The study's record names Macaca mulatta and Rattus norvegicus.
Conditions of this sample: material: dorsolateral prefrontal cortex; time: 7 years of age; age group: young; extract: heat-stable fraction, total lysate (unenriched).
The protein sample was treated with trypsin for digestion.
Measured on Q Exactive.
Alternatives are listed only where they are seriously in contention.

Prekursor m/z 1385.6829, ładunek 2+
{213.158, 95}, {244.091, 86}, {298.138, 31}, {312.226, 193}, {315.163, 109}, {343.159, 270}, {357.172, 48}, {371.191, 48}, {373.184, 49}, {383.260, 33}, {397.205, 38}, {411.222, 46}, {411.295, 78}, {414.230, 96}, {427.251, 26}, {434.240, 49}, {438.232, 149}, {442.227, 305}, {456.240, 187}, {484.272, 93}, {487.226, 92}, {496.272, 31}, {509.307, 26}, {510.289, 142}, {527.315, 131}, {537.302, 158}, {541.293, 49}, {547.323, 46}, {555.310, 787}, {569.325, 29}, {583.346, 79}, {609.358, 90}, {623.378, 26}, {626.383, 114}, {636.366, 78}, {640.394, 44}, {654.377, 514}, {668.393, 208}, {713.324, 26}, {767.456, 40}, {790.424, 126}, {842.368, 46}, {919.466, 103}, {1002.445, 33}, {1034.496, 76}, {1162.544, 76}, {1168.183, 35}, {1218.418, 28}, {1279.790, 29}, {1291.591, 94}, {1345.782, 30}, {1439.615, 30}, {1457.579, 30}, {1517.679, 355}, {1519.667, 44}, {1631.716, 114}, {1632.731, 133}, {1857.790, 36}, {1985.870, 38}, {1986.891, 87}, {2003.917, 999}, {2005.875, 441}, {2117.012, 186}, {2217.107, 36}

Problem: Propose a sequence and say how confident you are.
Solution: AGDVVLVIPFQNPEEQDEGWLMGVK
Reliability: 90%

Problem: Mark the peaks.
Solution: y4 (434.24); y5 (547.32); y7 (790.42); y8 (919.47); y9 (1034.50); y10 (1162.54); y11 (1291.59); y13 (1517.68); y14 (1631.72); y17 (2003.92); y17++ (1002.45); y18 (2117.01); b3 (244.09); b4 (343.16); b5 (442.23); b6 (555.31); b7 (654.38); b8 (767.46); y17-H2O (1985.87); y17-NH3 (1986.89); b6-H2O (537.30); b7-H2O (636.37); a4 (315.16); a5 (414.23); a6 (527.32); a7 (626.38); internal VL (213.16); internal VVL (312.23); internal GDVV (371.19); internal PFQ (373.18); internal VVLV (411.30); internal DVVL (427.25); internal PFQN (487.23); internal PFQNPE (713.32); y14 isotope (1632.73)

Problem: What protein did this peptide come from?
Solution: Myc box-dependent-interacting protein 1 (Bin1, O08839, Rattus norvegicus), residues 538 to 562 (shared; other genes: 2).

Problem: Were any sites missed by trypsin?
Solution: No missed cleavages.

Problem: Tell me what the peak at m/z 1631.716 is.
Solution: Ion: y14. m/z: 1631.716. Corresponds to the last 14 residues (NPEEQDEGWLMGVK), charge 1+.